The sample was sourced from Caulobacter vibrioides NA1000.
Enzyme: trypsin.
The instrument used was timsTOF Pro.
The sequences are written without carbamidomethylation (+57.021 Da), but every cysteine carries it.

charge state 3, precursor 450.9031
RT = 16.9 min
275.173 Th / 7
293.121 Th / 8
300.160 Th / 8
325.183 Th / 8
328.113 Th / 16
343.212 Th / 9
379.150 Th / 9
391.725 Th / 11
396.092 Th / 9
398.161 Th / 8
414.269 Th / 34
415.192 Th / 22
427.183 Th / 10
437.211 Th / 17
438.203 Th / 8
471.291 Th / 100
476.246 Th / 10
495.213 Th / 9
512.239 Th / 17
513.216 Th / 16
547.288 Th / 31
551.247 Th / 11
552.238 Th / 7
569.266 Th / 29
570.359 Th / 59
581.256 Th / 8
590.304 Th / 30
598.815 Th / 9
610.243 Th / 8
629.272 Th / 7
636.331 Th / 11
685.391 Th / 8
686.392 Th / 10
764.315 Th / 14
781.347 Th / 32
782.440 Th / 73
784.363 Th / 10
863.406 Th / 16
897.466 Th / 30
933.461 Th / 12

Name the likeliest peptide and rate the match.
1) GPNGKDPDVGPVAK [almost certain]

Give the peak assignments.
[(328.113, "internal DPD"), (391.725, "y8++"), (414.269, "y4+"), (415.192, "internal NGKD"), (427.183, "internal DPDV"), (437.211, "b5-NH3+"), (471.291, "y5+"), (552.238, "b6-NH3+"), (569.266, "b6+"), (570.359, "y6+"), (590.304, "y12-NH3++"), (598.815, "y12++"), (685.391, "y7+"), (764.315, "b8-NH3+"), (781.347, "b8+"), (782.440, "y8+"), (897.466, "y9+")]

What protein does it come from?
Peptidase, M16 family (CCNA_02721, A0A0H3CCX1), residues 293 to 306.

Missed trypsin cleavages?
1 found, after K5.

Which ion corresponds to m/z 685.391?
The peak at m/z 685.391 belongs to y7+, i.e. the last 7 residues (DVGPVAK), charge 1+.

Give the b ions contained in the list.
b6 and b8.